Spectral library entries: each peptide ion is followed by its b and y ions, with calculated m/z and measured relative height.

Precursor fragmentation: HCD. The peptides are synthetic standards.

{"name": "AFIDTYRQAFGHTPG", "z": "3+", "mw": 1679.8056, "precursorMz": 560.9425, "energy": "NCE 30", "mzs": [173.092, 219.113, 274.140, 332.197, 447.224, 468.220, 485.746, 498.251, 567.278, 615.289, 617.802, 675.315, 711.335, 731.857, 805.392, 995.495], "intensities": [999, 638, 229, 49, 31, 55, 30, 23, 143, 71, 143, 476, 28, 508, 41, 62], "annotation": ["y2", "b2", "y3", "b3", "b4", "y5", "y9 2+", "b8 2+", "y10 2+", "y6", "y11 2+", "y12 2+", "b6", "y13 2+", "y14 2+", "b8"]}

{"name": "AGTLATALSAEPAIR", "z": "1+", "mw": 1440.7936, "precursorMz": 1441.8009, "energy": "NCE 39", "mzs": [175.119, 230.114, 288.203, 343.198, 359.240, 414.235, 456.293, 515.282, 585.336, 586.320, 656.373, 699.404, 743.405, 856.489, 927.526, 1028.573, 1099.611, 1212.695], "intensities": [472, 145, 58, 110, 22, 76, 999, 71, 51, 73, 56, 21, 53, 27, 47, 19, 13, 11], "annotation": ["y1", "b3", "y2", "b4", "y3", "b5", "y4", "b6", "y5", "b7", "y6", "b8", "y7", "y8", "y9", "y10", "y11", "y12"]}

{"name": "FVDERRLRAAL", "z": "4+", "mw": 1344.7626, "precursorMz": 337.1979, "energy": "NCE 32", "mzs": [132.102, 203.139, 285.859, 328.874, 350.235, 367.216, 400.239, 430.277, 550.320], "intensities": [161, 28, 201, 999, 31, 244, 592, 45, 45], "annotation": ["y1", "y2", "y7 3+", "y8 3+", "y6 2+", "y9 3+", "y10 3+", "y4", "y9 2+"]}

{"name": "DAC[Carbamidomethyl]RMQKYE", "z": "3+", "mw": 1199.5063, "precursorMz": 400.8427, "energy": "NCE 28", "mzs": [148.060, 187.071, 252.105, 311.124, 427.713, 439.219, 503.203, 507.728, 527.234, 543.247, 567.277, 698.318, 762.302], "intensities": [433, 153, 17, 314, 256, 119, 38, 999, 25, 239, 36, 20, 16], "annotation": ["y1", "b2", "b4 2+", "y2", "y6 2+", "y3", "b4", "y7 2+", "b8 2+", "y8 2+", "y4", "y5", "b6"]}

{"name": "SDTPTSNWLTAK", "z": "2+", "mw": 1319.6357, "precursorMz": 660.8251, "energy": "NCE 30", "mzs": [147.113, 203.066, 218.150, 304.114, 319.198, 401.167, 432.282, 460.745, 502.214, 509.272, 559.796, 618.361, 732.404, 819.436, 920.484, 1002.453, 1017.536, 1118.584], "intensities": [98, 376, 111, 154, 217, 4, 88, 15, 4, 999, 213, 81, 109, 318, 343, 3, 733, 45], "annotation": ["y1", "b2", "y2", "b3", "y3", "b4", "y4", "y8 2+", "b5", "y9 2+", "y10 2+", "y5", "y6", "y7", "y8", "b9", "y9", "y10"]}

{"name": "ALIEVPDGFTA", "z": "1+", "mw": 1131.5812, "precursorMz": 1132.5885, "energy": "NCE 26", "mzs": [185.128, 298.213, 427.255, 526.324, 607.272, 706.341, 795.425, 835.383, 942.493, 1043.541], "intensities": [26, 54, 235, 104, 999, 106, 26, 14, 74, 19], "annotation": ["b2", "b3", "b4", "b5", "y6", "y7", "b8", "y8", "b9", "b10"]}

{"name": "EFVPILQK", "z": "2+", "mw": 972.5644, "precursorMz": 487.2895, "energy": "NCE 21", "mzs": [147.113, 275.171, 277.118, 299.700, 349.234, 376.187, 388.255, 473.239, 501.340, 598.392, 697.461], "intensities": [38, 28, 188, 447, 74, 68, 49, 19, 37, 999, 111], "annotation": ["y1", "y2", "b2", "y5 2+", "y6 2+", "b3", "y3", "b4", "y4", "y5", "y6"]}

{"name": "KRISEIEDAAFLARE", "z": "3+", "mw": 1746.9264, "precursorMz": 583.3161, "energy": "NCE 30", "mzs": [148.060, 244.645, 285.203, 304.162, 307.685, 318.179, 353.698, 364.227, 375.199, 389.216, 398.287, 428.748, 485.319, 486.261, 488.283, 511.251, 521.780, 557.299, 567.793, 614.362, 630.833, 635.351, 687.375, 706.388, 722.893, 727.446, 777.425, 810.423, 856.489, 892.452, 971.516, 1021.495, 1042.553, 1113.590, 1134.579, 1260.658], "intensities": [47, 21, 20, 62, 54, 138, 24, 150, 499, 9, 12, 200, 20, 572, 773, 7, 396, 262, 4, 227, 75, 999, 18, 622, 4, 141, 216, 8, 98, 246, 86, 80, 56, 76, 4, 10], "annotation": ["y1", "y4 2+", "b2", "y2", "b5 2+", "y5 2+", "y6 2+", "b6 2+", "y3", "y7 2+", "b3", "b7 2+", "b4", "b8 2+", "y4", "y9 2+", "b9 2+", "b10 2+", "y10 2+", "b5", "b11 2+", "y5", "b12 2+", "y6", "b13 2+", "b6", "y7", "y14 2+", "b7", "y8", "b8", "y9", "b9", "b10", "y10", "b11"]}

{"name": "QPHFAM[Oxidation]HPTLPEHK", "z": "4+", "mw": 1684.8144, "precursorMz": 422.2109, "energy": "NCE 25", "mzs": [147.113, 255.637, 274.489, 284.172, 312.179, 363.178, 411.229, 413.214, 441.889, 479.759, 487.575, 510.267, 513.910, 519.926, 553.277, 588.785, 588.795, 623.351, 662.329, 724.399, 821.452], "intensities": [172, 420, 93, 428, 23, 29, 749, 556, 106, 31, 120, 999, 228, 131, 42, 149, 149, 216, 107, 148, 126], "annotation": ["y1", "y4 2+", "y7 3+", "y2", "y5 2+", "b3", "y7 2+", "y3", "y11 3+", "y8 2+", "y12 3+", "y4", "b13 3+", "y13 3+", "y9 2+", "b10 2+", "y10 2+", "y5", "y11 2+", "y6", "y7"]}

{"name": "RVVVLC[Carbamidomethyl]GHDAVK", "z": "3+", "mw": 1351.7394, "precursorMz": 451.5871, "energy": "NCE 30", "mzs": [147.113, 246.181, 285.156, 317.218, 355.245, 393.682, 432.245, 454.314, 461.258, 518.771, 554.290, 567.398, 569.304, 603.824, 626.326, 727.428, 784.450, 786.356], "intensities": [647, 47, 51, 89, 330, 75, 237, 999, 248, 858, 984, 651, 81, 244, 410, 92, 76, 526], "annotation": ["y1", "y2", "y5 2+", "y3", "b3", "y7 2+", "y4", "b4", "b8 2+", "b9 2+", "b10 2+", "b5", "y5", "b11 2+", "y6", "b6", "b7", "y7"]}

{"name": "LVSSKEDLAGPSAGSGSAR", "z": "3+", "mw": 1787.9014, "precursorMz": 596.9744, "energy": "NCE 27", "mzs": [175.119, 213.160, 246.156, 300.192, 333.188, 390.210, 395.196, 423.707, 436.740, 459.225, 472.258, 477.242, 500.769, 515.319, 515.767, 534.263, 549.295, 573.281, 592.812, 605.300, 656.841, 692.332, 701.850, 745.366, 759.388, 772.384, 788.882, 789.385, 838.416, 846.406, 872.472, 917.444, 943.509, 1000.531, 1030.528, 1145.555, 1184.616, 1274.597], "intensities": [16, 291, 8, 20, 17, 90, 704, 294, 14, 27, 17, 128, 24, 10, 6, 678, 9, 7, 32, 295, 8, 250, 27, 57, 45, 11, 959, 999, 91, 208, 107, 72, 213, 261, 15, 13, 8, 15], "annotation": ["y1", "b2", "y2", "b3", "y3", "y4", "y9 2+", "y10 2+", "b8 2+", "y11 2+", "b9 2+", "y5", "b10 2+", "b5", "y12 2+", "y6", "b11 2+", "y13 2+", "b12 2+", "y7", "b14 2+", "y8", "y15 2+", "y16 2+", "b7", "b17 2+", "y17 2+", "y9", "y18 2+", "y10", "b8", "y11", "b9", "b10", "y12", "y13", "b12", "y14"]}

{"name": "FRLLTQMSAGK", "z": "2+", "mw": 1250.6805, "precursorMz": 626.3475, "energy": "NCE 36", "mzs": [147.113, 204.134, 275.171, 304.177, 362.203, 380.229, 417.261, 489.265, 493.244, 530.345, 621.302, 631.393, 722.350, 759.451, 835.434, 890.492, 948.518, 977.524, 1048.561, 1105.582], "intensities": [457, 999, 411, 173, 371, 51, 73, 55, 136, 212, 27, 197, 119, 709, 59, 309, 116, 345, 287, 287], "annotation": ["y1", "y2", "y3", "b2", "y4", "b6 2+", "b3", "b8 2+", "y5", "b4", "y6", "b5", "y7", "b6", "y8", "b7", "y9", "b8", "b9", "b10"]}

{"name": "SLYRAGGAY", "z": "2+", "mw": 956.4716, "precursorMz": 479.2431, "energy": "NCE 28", "mzs": [182.081, 201.123, 253.118, 310.140, 324.677, 353.188, 364.187, 367.161, 379.185, 388.706, 435.727, 438.198, 520.288, 591.325, 594.299, 648.346, 705.368, 757.363, 776.405, 870.447], "intensities": [637, 202, 100, 9, 3, 9, 6, 8, 15, 16, 27, 18, 56, 29, 131, 55, 172, 999, 506, 21], "annotation": ["y1", "b2", "y2", "y3", "b6 2+", "b7 2+", "b3", "y4", "y7 2+", "b8 2+", "y8 2+", "y5", "b4", "b5", "y6", "b6", "b7", "y7", "b8", "y8"]}